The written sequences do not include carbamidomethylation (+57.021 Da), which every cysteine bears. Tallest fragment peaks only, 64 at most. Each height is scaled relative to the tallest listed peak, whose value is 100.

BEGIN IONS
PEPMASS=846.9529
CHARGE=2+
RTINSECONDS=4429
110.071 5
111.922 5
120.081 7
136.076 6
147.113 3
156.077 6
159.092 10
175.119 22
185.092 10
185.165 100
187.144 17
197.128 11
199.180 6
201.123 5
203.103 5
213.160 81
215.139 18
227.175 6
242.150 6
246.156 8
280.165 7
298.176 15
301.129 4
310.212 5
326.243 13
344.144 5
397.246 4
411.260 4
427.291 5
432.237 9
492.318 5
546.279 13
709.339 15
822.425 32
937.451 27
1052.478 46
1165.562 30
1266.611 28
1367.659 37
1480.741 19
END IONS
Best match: VILTTLDDLYNWAR
Est. probability: 0.99
Modified residues: none; Calculated mass: 1691.8883 Da; Bond coverage: 12 of 13; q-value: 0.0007; From protein: NAD(P)H-quinone oxidoreductase subunit K (ndhK, Q31P08); Precursor neutral mass: 1691.891 Da; Cleavage: one end was not made by the enzyme; Order not shown by the fragments: V1-I2
Fragment matches:
- Y immonium, 136.08
- W immonium, 159.09
- y1, 175.12
- int. TT-18, 185.09
- a2, 185.17
- int. LT-28, 187.14
- int. LT-18, 197.13
- int. IL-28, 199.18
- int. TT, 203.10
- b2, 213.16
- int. LT, 215.14
- int. IL, 227.18
- y2, 246.16
- int. NW, 301.13
- b3, 326.24
- int. LDD, 344.14
- b4, 427.29
- y3, 432.24
- y4, 546.28
- y5, 709.34
- y6, 822.43
- y7, 937.45
- y8, 1052.48
- y9, 1165.56
- y10, 1266.61
- y11, 1367.66
- y12, 1480.74

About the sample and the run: Sampled organism(s): Synechococcus elongatus PCC 7942 = FACHB-805. Peptides were produced with trypsin as the protease. Instrument used: Q Exactive.